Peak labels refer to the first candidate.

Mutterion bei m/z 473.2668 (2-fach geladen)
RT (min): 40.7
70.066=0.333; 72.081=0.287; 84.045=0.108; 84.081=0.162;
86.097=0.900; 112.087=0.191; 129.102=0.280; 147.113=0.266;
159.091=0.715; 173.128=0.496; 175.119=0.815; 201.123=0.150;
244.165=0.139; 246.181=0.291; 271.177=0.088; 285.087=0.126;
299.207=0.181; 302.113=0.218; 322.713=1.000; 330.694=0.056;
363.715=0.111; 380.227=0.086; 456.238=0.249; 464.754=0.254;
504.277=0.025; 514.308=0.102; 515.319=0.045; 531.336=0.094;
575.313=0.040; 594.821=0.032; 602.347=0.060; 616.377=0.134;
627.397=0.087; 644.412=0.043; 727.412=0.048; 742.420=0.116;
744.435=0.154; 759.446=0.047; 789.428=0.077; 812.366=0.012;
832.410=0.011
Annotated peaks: 175.119 y1 +R; 531.336 y4 +LSR; 322.713 y5^2 +I; 759.446 y6 +D; 380.227 y6^2; 302.113 b2 +WD; 514.308 y4-NH3; 627.397 y5-NH3; 742.420 y6-NH3; 464.754 prec-NH3^2; 173.128 internal LS-CO; 201.123 internal LS; 86.097 imm. L/I; 112.087 imm. R-NH3; 159.091 imm. W
Best match: WDILSRR (fairly high)
Modifications: none; Formula: C42H68N14O11; Intensity explained: 61%; Residues whose order the peaks leave open: L4-R6

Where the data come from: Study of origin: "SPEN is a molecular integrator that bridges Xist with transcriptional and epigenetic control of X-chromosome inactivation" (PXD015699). The sample was sourced from Mus musculus. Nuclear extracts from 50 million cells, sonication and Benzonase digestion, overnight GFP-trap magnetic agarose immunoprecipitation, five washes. Digestion of the proteins employed trypsin. Peptides were fragmented with HCD and the spectra were recorded on Q Exactive HF-X.